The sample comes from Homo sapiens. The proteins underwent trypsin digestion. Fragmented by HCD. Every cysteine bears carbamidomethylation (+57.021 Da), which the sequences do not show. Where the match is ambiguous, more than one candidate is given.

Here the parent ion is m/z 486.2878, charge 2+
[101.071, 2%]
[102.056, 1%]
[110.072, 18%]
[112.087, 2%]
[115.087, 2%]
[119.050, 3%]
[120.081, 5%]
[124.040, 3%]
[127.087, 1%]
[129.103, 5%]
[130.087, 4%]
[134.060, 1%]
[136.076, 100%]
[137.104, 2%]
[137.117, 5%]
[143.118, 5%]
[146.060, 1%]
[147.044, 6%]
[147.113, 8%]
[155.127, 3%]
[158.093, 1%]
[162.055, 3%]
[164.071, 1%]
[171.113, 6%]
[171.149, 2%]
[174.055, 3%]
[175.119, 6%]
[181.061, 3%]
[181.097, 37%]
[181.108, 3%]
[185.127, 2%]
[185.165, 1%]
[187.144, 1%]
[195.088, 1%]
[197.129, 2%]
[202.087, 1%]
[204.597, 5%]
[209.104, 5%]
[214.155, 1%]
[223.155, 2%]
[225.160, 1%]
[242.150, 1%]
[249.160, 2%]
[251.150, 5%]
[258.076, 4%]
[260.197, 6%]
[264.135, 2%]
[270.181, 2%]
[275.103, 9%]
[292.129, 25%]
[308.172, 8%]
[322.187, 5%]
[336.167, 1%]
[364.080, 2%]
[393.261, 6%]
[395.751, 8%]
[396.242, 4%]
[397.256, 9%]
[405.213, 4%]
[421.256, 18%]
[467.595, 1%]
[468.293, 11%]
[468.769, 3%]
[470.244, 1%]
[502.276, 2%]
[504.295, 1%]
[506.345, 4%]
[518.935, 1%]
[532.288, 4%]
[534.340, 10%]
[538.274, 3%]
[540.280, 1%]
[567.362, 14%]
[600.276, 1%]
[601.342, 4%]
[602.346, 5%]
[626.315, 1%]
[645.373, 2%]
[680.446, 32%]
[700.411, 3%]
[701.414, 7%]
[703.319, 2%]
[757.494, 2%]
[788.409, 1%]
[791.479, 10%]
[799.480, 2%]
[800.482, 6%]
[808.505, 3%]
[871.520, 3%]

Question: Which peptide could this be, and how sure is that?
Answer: {"YQLVAHIK": 0.99}

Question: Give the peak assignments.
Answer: 147.113 -> y1 +K; 260.197 -> y2 +I; 397.256 -> y3 +H; 468.293 -> y4 +A; 567.362 -> y5 +V; 680.446 -> y6 +L; 808.505 -> y7 +Q; 292.129 -> b2 +YQ; 405.213 -> b3 +L; 129.103 -> y1-18; 130.087 -> y1-17; 791.479 -> y7-17; 396.242 -> y7-17(2+); 275.103 -> b2-17; 264.135 -> a2; 143.118 -> int VA-28; 171.113 -> int VA; 181.108 -> int AH-28; 209.104 -> int AH; 214.155 -> int QL-28; 223.155 -> int HI-28; 242.150 -> int QL; 251.150 -> int HI; 308.172 -> int VAH; 322.187 -> int AHI; 421.256 -> int LVAH; 101.071 -> imm. Q; 110.072 -> imm. H; 136.076 -> imm. Y

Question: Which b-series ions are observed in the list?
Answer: b2 and b3.

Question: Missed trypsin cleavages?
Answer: Missed cleavages: none.

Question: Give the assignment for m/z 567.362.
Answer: That's y5 at m/z 567.362, in other words the last 5 residues (VAHIK), charge 1+.

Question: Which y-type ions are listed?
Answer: y1, y2, y3, y4, y5, y6 and y7.